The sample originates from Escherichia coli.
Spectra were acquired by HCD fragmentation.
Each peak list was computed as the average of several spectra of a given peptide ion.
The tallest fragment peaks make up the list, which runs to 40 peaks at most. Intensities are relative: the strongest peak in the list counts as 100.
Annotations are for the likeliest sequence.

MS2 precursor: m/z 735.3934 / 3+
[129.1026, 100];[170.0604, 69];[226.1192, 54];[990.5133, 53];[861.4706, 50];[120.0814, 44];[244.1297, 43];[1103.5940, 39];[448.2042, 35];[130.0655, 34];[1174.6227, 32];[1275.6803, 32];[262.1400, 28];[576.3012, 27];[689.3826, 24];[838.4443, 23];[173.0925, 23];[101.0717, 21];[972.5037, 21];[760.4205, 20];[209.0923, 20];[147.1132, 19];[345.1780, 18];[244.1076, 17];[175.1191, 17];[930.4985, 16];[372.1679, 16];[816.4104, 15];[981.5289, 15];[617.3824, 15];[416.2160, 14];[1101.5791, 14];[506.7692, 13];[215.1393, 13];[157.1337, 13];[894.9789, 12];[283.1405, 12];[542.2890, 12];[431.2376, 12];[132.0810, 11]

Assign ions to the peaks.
[(129.1026, "y1-18"), (147.1132, "y1"), (173.0925, "b3^2"), (215.1393, "int. LT"), (226.1192, "b2-18"), (244.1297, "b2"), (262.1400, "y2"), (345.1780, "b3"), (416.2160, "b4"), (431.2376, "y8^2"), (448.2042, "y4"), (506.7692, "b10-18^2"), (542.2890, "b11-18^2"), (576.3012, "y5"), (689.3826, "y6"), (760.4205, "y7"), (816.4104, "b8"), (838.4443, "y16^2"), (861.4706, "y8"), (894.9789, "y17^2"), (930.4985, "y18^2"), (972.5037, "y9-18"), (990.5133, "y9"), (1101.5791, "b11"), (1103.5940, "y10"), (1174.6227, "y11"), (1275.6803, "y12")]

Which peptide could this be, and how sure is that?
DKTAIESALTALETALKGEDK
Probability: 99%

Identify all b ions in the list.
b2, b3, b4, b8 and b11.